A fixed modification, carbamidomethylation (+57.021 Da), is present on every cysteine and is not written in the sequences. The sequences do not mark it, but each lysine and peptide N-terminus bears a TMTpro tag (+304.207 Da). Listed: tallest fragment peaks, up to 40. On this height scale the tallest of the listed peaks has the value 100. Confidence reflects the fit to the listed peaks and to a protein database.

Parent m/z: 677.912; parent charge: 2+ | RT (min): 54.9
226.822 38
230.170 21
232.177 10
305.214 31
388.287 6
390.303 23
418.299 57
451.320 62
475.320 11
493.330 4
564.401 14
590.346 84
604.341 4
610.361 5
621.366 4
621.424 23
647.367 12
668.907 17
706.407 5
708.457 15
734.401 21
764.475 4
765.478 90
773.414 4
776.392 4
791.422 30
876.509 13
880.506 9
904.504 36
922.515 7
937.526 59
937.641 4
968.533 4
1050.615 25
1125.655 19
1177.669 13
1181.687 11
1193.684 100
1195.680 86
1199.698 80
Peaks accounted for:
- 451.32: y1
- 564.40: y2
- 621.42: y3
- 708.46: y4
- 765.48: y5
- 880.51: y6
- 937.53: y7
- 418.30: b1
- 475.32: b2
- 590.35: b3
- 647.37: b4
- 734.40: b5
- 791.42: b6
- 904.50: b7
- 773.41: b6-18
- 390.30: a1
- 706.41: a5
- 876.51: a7
- 668.91: precursor-18^2+
- 305.21: tag ion
Possible sequences:
* LGDGSGLK [firm]
Modified residues: only the fixed ones
Molecular formula: C47[13C]14H105N11[15N]4O18
Calculated mass: 1353.8113 Da
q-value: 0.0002
Source protein: Carboxyl-terminal protease (ctpA, Q6MRC0)
Organism: Bdellovibrio bacteriovorus
Neutral mass: 1353.809 Da

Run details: Species sampled: Bdellovibrio bacteriovorus HD100. Sample details: strain: HD100 and K-12 MG1655; material: cell pellet; genotype: wild type; medium: Ca/HEPES buffer. The digesting enzyme was trypsin. The instrument was Orbitrap Fusion Lumos.